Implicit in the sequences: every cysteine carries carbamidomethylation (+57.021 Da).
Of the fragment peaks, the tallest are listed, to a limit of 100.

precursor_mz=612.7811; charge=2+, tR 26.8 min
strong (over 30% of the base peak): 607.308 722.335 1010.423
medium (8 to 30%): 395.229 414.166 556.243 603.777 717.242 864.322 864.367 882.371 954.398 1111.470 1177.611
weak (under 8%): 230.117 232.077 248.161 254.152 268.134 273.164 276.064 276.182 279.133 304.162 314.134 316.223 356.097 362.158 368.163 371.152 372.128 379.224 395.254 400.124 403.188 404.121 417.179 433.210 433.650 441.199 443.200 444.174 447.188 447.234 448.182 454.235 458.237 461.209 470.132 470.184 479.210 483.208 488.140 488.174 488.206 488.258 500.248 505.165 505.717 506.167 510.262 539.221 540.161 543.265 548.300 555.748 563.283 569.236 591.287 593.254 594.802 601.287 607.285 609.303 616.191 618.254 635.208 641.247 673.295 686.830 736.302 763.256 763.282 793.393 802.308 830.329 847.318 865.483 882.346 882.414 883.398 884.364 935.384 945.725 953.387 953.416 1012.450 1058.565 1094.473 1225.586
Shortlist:
#1 LTGACDPDFTK	99%
PTMs: only the fixed ones | Elemental formula: C52H81N13O19S | Error: -1.3 ppm | Intensity explained: 53% | Bond coverage: 9 of 10 | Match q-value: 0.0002
Explained peaks:
232.077  int(AC)
248.161  y2
254.152  b3-H2O
276.064  int(CD)
304.162  y5++
395.229  y3
404.121  int(GACD)
505.717  y9++
510.262  y4
556.243  y10++
603.777  precursor-H2O++
607.308  y5
618.254  b6
722.335  y6
830.329  b8
864.367  y7-H2O
882.371  y7
935.384  y8-H2O
953.416  y8
1010.423  y9
1111.470  y10

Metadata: Peptides were produced with trypsin as the protease. Run on timsTOF Pro.